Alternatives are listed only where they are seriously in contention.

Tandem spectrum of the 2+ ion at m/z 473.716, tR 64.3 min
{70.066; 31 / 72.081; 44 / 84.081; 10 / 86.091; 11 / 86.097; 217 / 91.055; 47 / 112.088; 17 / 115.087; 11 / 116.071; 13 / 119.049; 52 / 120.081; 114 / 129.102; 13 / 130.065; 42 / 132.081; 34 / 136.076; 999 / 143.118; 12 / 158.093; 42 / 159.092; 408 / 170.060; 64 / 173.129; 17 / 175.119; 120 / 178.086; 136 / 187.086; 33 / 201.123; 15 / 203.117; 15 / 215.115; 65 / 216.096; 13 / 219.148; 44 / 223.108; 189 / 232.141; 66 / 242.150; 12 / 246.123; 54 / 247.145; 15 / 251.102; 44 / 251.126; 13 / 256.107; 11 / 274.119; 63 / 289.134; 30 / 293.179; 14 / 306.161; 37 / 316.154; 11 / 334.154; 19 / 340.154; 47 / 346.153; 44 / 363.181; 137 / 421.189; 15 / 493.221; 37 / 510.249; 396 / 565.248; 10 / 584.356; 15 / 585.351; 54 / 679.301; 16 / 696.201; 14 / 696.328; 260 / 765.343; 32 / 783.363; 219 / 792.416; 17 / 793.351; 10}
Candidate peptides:
  YSWFMGR, probability 99%
Mods: none | Molecular formula: C45H59N11O10S | Theoretical neutral mass: 945.4167 Da | Cleavages seen: 6 of 6 | Protein match: Asl1-like glycosyl hydrolase catalytic domain-containing protein (DPMN_048443, A0A9D4DA12) | Position in protein: 217-223 | Protein's organism: Dreissena polymorpha
Ions assigned:
{70.066; 31 <?> / 72.081; 44 <?> / 84.081; 10 <?> / 86.091; 11 <?> / 86.097; 217 <?> / 91.055; 47 <?> / 112.088; 17 <immonium R-NH3> / 115.087; 11 <?> / 116.071; 13 <?> / 119.049; 52 <?> / 120.081; 114 <immonium F> / 129.102; 13 <?> / 130.065; 42 <?> / 132.081; 34 <?> / 136.076; 999 <immonium Y> / 143.118; 12 <?> / 158.093; 42 <y1-NH3> / 159.092; 408 <immonium W> / 170.060; 64 <?> / 173.129; 17 <?> / 175.119; 120 <y1> / 178.086; 136 <?> / 187.086; 33 <?> / 201.123; 15 <?> / 203.117; 15 <?> / 215.115; 65 <y2-NH3> / 216.096; 13 <?> / 219.148; 44 <?> / 223.108; 189 <a2> / 232.141; 66 <y2> / 242.150; 12 <?> / 246.123; 54 <int SW-CO> / 247.145; 15 <?> / 251.102; 44 <b2> / 251.126; 13 <?> / 256.107; 11 <int SW-H2O> / 274.119; 63 <int SW> / 289.134; 30 <?> / 293.179; 14 <?> / 306.161; 37 <int WF-CO> / 316.154; 11 <?> / 334.154; 19 <int WF> / 340.154; 47 <y5-NH3++> / 346.153; 44 <y3-NH3> / 363.181; 137 <y3> / 421.189; 15 <int SWF> / 493.221; 37 <y4-NH3> / 510.249; 396 <y4> / 565.248; 10 <?> / 584.356; 15 <?> / 585.351; 54 <?> / 679.301; 16 <y5-NH3> / 696.201; 14 <?> / 696.328; 260 <y5> / 765.343; 32 <?> / 783.363; 219 <y6> / 792.416; 17 <?> / 793.351; 10 <?>}

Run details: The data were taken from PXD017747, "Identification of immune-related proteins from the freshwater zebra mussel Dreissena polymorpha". The biological source of the sample is Dreissena polymorpha. Digestion enzyme: trypsin. Spectrometer: Q Exactive HF.